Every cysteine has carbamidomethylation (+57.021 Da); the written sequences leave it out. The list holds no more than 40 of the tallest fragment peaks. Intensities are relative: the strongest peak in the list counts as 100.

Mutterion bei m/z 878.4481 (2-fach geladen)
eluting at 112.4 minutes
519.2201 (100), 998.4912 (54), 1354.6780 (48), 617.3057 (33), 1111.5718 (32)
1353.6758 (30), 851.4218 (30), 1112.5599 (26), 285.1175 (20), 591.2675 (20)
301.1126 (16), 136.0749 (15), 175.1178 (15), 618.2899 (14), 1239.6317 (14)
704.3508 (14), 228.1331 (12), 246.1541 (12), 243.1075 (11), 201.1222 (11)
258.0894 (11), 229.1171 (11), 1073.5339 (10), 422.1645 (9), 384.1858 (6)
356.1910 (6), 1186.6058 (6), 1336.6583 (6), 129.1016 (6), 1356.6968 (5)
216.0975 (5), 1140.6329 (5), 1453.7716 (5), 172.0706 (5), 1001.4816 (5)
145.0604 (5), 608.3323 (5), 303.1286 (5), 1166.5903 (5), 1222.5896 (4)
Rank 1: GNEVGLLNLEVVPCDK
Assignment confidence: near certain
Monoisotopic mass: 1754.8873 Da; Error: -3.2 ppm; Matched intensity: 26%; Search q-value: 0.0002; Neutral mass: 1754.882 Da; Order not fixed by the main ion series: G1-N2, G5-L6, N8-V11, C14-K16
Peak assignments:
519.2201 → y4
301.1126 → b3
618.2899 → y5
1073.5339 → y9
422.1645 → y3
1186.6058 → y10
129.1016 → y1-H2O
1356.6968 → y12
172.0706 → b2
Looks chimeric with: SGASVNQLFFLSEEAR (2+, m/z 877.94): b2 145.0604, y1 175.1178, b3 216.0975, y2 246.1541, b4 303.1286, y5 591.2675, y6 704.3508, y7 851.4218, y8 998.4912, y9 1111.5718, y10 1239.6317, y11 1353.6758

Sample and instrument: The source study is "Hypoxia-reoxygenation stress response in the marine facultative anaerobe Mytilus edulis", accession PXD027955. Material from Mytilus edulis was analysed. Sample details: material: digestive gland mitochondria; extract: phosphoprotein enrichment; treatment: normoxic control. The sample was digested using trypsin. Acquisition was done on Q Exactive.